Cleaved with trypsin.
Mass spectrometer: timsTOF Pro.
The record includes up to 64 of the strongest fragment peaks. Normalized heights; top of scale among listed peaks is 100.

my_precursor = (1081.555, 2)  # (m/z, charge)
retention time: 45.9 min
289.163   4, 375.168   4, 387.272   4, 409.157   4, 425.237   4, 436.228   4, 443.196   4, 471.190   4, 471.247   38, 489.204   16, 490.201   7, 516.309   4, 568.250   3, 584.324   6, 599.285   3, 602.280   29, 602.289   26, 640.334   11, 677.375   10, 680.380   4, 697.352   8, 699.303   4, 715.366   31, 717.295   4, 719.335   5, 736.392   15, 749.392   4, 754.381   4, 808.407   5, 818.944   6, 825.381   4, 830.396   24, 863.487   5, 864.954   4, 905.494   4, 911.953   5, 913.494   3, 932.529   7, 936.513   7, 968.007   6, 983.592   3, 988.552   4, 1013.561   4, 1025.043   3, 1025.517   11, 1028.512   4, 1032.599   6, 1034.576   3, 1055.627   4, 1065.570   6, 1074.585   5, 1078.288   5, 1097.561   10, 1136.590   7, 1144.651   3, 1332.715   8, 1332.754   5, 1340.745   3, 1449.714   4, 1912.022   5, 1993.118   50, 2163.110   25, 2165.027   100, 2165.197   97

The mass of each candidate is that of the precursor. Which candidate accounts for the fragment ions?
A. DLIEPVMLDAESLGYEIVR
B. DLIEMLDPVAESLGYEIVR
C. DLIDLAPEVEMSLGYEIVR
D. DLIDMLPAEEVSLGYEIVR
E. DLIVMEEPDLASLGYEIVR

(B)
Ion types: b and y; matched: 8 for A, 12 for B, 4 for C, 4 for D and 6 for E.

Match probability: 99%
Labelled peaks:
* 387.272 = y3
* 425.237 = LDPV internal
* 471.247 = b4
* 489.204 = EMLD internal
* 516.309 = y4
* 602.289 = b5
* 697.352 = b6-H2O
* 715.366 = b6
* 736.392 = y6
* 830.396 = b7
* 936.513 = y8
* 1065.570 = y9
* 1097.561 = b10
* 1136.590 = y10
* 1332.715 = y12